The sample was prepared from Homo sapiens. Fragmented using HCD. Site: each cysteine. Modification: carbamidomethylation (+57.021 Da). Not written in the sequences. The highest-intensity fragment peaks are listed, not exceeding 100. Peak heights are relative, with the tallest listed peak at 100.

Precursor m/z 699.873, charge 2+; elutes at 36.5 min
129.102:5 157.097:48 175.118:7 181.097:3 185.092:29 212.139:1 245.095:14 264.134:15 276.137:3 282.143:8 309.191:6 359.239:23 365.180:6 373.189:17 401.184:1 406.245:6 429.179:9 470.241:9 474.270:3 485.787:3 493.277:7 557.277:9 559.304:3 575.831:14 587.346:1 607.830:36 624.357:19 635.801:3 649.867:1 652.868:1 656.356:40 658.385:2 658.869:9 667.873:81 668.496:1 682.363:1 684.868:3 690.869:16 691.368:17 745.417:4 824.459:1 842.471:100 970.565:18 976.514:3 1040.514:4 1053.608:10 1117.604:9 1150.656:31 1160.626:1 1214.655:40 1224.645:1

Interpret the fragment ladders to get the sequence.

The precursor at m/z 699.873 with charge 2+ has a neutral mass of 1397.731 Da.

The y ladder begins at 19.018 (water plus a proton) and is read from the C-terminus:
y1 175.118: +156.100 = R
y3 359.239: +184.121 = a gap that could be A + L/I
y4 474.270: +115.031 = D
y5 587.346: +113.076 = L/I
y6 658.385: +71.039 = A
y7 745.417: +87.032 = S
y8 842.471: +97.054 = P
y9 970.565: +128.094 = K
y10 1117.604: +147.039 = M(+15.99)
y11 1214.655: +97.051 = P
MH+ exceeds the last y ion by 184.08, corresponding to a gap that could be P + S

b ladder as read from the N-terminus, with a proton (1.007) as the base:
b2 185.092: +184.085 = a gap that could be P + S
b3 282.143: +97.051 = P
b4 429.179: +147.036 = M(+15.99)
b5 557.277: +128.098 = K
b? 1040.514: +483.237 = an unassigned stretch
The whole peptide (MH+ - H2O) lies 340.21 above the last b ion, matching an unassigned stretch

Reading, N- to C-terminus: [184.085]PM[+15.9949]KPSALD[184.121]R (unresolved stretches are given as masses). Each L may be isoleucine.

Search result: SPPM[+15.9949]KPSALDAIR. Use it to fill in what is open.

184.085 = SP (calculated 184.085)
184.121 = AI (calculated 184.121)
Whole peptide: calculated 1397.734 Da, measured 1397.731.

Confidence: 99%
Assigned peaks: a2 (157.10), y1 (175.12), b2 (185.09), PM[+15.9949] internal (245.10), b3-H2O (264.13), M[+15.9949]K internal (276.14), b3 (282.14), y3 (359.24), b4-CH4SO (365.18), PM[+15.9949]K internal (373.19), a4 (401.18), b4 (429.18), PPM[+15.9949]K internal (470.24), y4 (474.27), y9++ (485.79), b5-CH4SO (493.28), b5 (557.28), y10++ (559.30), y11-CH4SO++ (575.83), y5 (587.35), y11++ (607.83), y12-CH4SO++ (624.36), y12++ (656.36), y6 (658.39), precursor-CH4SO++ (667.87), precursor-H2O++ (690.87), precursor-H2O++ isotope (691.37), y7 (745.42), y8-H2O (824.46), y8 (842.47), y9 (970.57), b10-CH4SO (976.51), b10 (1040.51), y10-CH4SO (1053.61), y10 (1117.60), y11-CH4SO (1150.66), b12-CH4SO (1160.63), y11 (1214.66)